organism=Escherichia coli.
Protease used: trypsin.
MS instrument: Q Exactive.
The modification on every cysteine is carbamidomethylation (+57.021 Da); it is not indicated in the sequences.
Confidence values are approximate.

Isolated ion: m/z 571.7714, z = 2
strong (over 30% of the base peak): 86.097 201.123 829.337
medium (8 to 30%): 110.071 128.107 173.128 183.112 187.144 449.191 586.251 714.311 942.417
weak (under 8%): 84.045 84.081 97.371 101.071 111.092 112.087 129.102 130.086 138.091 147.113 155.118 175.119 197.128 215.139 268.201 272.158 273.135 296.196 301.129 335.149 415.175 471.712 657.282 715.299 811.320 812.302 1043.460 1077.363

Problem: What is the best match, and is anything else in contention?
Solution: VTIN(deam)GAHNCR
P(correct): 0.98
Runners-up: none

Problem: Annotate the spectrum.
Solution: 86.10 imm L/I, 829.34 y7, 201.12 b2, 173.13 a2, 187.14 int(TI-CO), 714.31 y6, 942.42 y8, 110.07 imm H, 183.11 b2-H2O, 586.25 y4, 449.19 y3, 657.28 y5, 296.20 b3-H2O, 812.30 y7-NH3, 215.14 int(TI), 197.13 int(TI-H2O), 175.12 y1, 335.15 y2, 1043.46 y9, 112.09 imm R-NH3, 415.18 y7++, 471.71 y8++

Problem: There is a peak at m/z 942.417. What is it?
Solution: For m/z 942.417, the assignment is y8: the last 8 residues (INGAHNCR), charge 1+.

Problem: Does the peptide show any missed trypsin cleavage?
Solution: Zero.

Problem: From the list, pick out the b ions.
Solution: b2.